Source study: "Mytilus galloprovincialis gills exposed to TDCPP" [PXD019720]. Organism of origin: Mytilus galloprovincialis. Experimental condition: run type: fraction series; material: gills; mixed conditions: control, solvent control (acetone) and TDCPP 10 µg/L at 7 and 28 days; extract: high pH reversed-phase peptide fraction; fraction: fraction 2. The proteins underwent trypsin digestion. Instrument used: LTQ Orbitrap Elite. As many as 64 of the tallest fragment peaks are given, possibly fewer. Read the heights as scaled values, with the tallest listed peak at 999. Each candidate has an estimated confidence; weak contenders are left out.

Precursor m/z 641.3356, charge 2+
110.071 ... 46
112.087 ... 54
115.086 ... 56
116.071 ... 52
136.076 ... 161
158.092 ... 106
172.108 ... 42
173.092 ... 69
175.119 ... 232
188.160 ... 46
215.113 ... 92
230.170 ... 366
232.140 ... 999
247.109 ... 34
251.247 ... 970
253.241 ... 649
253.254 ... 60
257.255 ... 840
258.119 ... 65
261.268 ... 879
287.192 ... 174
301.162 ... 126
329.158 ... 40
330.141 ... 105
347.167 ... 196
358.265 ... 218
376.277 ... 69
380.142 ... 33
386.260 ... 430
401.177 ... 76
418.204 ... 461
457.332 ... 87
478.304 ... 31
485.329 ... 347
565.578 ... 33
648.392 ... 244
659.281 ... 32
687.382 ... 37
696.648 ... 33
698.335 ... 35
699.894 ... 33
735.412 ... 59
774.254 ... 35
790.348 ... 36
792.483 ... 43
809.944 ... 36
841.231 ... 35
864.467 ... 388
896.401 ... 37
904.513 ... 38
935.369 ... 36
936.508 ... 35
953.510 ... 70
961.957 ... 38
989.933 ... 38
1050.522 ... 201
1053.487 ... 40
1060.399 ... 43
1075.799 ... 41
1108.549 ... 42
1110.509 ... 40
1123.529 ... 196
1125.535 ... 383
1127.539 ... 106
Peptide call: (+229.16)-GVVYTDAN(+0.98)GR
Chance of being right: 0.99
Next best: none in contention
Mods: a TMT 6/10/11-plex tag on the N-terminus and deamidation on N8
Precursor error: +0.2 ppm
Intensity explained: 47%
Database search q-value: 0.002
Peak labels: 112.087 Imm-R-NH3; 136.076 Imm-Y; 158.092 y_1-NH3; 175.119 y_1; 215.113 y_2-NH3; 230.170 whole tag; 232.140 y_2; 287.192 b_1; 329.158 y_3-H2O; 330.141 y_3-NH3; 347.167 y_3; 358.265 a_2; 386.260 b_2; 401.177 y_4-NH3; 418.204 y_4; 457.332 a_3; 485.329 b_3; 648.392 b_4; 864.467 b_6; 1050.522 b_8